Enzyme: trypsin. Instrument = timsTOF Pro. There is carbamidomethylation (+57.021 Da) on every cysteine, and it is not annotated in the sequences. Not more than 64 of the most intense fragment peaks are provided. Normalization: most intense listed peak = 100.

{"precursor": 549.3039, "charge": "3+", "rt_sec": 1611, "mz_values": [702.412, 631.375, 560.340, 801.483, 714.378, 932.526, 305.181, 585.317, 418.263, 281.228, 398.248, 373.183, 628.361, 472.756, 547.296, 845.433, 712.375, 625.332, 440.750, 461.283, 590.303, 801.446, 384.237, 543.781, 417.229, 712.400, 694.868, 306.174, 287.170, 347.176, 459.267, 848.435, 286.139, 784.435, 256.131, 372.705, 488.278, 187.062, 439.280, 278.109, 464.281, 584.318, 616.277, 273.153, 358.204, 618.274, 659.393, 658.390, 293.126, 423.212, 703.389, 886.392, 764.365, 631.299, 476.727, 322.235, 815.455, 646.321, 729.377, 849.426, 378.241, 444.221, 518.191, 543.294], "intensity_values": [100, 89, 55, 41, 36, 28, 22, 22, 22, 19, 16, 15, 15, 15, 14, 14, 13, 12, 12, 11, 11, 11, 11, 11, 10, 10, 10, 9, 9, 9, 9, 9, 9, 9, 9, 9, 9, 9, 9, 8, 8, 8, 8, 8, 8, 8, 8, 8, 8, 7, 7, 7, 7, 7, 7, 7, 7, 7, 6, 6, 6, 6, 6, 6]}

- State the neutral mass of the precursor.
  1644.890 Da [(m/z − 1.00728) × 3].

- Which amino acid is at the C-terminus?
  Lysine [K].

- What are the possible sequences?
  TLLMSPAMVAAAALTGK
Confidence: confident, 99%
Other contenders: nothing close

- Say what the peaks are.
  287.170 [y3-H2O] | 305.181 [y3] | 418.263 [y4] | 459.267 [b4] | 543.294 [precursor-H2O(3+)] | 560.340 [y6] | 585.317 [y13-H2O(2+)] | 625.332 [b6-H2O] | 631.375 [y7] | 702.412 [y8] | 714.378 [b7] | 801.483 [y9] | 845.433 [b8] | 932.526 [y10]

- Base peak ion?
  At m/z 702.412: y8, corresponding to the last 8 residues (AAAALTGK), charge 1+.

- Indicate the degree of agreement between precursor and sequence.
  The calculated value is m/z 549.3054, and the resulting error is -2.7 ppm.

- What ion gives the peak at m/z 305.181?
  m/z 305.181 is y3: the last 3 residues (TGK), charge 1+.